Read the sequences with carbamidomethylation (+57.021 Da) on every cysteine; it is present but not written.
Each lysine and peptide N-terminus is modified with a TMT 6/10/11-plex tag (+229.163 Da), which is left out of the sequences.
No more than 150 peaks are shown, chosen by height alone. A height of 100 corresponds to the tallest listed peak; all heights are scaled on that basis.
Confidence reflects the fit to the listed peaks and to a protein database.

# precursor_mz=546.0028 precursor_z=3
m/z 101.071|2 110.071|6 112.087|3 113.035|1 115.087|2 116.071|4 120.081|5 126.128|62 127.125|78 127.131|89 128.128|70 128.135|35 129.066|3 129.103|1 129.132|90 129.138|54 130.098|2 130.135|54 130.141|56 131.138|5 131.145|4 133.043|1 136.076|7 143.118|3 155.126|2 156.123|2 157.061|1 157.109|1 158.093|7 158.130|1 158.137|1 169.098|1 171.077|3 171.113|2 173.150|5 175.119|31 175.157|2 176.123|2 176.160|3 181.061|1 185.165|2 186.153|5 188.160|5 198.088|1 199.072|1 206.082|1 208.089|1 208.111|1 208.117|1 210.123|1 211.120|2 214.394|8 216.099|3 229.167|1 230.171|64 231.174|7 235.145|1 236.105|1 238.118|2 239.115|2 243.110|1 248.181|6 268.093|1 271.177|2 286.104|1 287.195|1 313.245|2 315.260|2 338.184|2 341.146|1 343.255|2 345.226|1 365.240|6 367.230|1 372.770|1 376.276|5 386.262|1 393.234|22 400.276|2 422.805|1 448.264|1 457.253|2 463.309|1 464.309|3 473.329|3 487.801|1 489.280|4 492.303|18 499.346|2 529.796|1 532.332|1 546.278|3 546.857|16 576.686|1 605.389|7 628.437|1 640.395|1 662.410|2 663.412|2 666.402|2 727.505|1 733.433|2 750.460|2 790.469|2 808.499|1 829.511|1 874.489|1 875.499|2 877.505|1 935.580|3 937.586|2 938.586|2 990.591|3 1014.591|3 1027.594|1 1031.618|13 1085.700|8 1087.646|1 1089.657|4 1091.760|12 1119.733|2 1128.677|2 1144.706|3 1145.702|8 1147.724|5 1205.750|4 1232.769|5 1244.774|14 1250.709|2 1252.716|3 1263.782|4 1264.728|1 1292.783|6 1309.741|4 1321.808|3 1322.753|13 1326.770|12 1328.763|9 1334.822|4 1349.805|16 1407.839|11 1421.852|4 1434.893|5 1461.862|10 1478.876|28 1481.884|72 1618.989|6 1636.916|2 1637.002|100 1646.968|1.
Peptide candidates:
  YVIGQKGSGIR, 0.99
PTMs: only the fixed ones | Chemical formula: C68[13C]8H128N18[15N]2O19 | Monoisotopic mass: 1634.9874 Da | Error: -0.5 ppm | Measured neutral mass: 1634.987 Da
Annotated peaks:
175.119  y1 +R
345.226  y3 +GI
489.280  y5 +GS
487.801  y7^2 +QK
1031.618  y8 +G
1144.706  y9 +I
393.234  b1 +Y
492.303  b2 +V
605.389  b3 +I
662.410  b4 +G
790.469  b5 +Q
1147.724  b6 +K
157.109  y1-H2O
158.093  y1-NH3
271.177  y2-NH3
208.117  y4-NH3^2
829.511  y6-NH3
1014.591  y8-NH3
365.240  a1
464.309  a2
1119.733  a6
101.071  immonium Q
112.087  immonium R-NH3
136.076  immonium Y
230.171  intact tag
126.128  tag reporter
127.125  tag reporter
127.131  tag reporter
128.128  tag reporter
128.135  tag reporter
129.132  tag reporter
129.138  tag reporter
130.135  tag reporter
130.141  tag reporter
131.138  tag reporter
131.145  tag reporter
176.123  y1 isotope
231.174  intact tag isotope

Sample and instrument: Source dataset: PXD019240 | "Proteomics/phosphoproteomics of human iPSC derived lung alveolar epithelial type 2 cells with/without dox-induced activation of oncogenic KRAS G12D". Species: Homo sapiens. Experimental condition: strain: iPSC line with NKX2-1 GFP and SFTPC tdTomato reporters; material: iPSC-derived alveolar epithelial type 2 cells; genotype: doxycycline-inducible KRAS G12D in AAVS1; extract: whole proteome; tmt mix: doxycycline vs vehicle. Protein digestion was performed with trypsin. These spectra were measured on Q Exactive HF-X. The peak lists were processed by MaxQuant, which moves fragments of known charge to their 1+ m/z.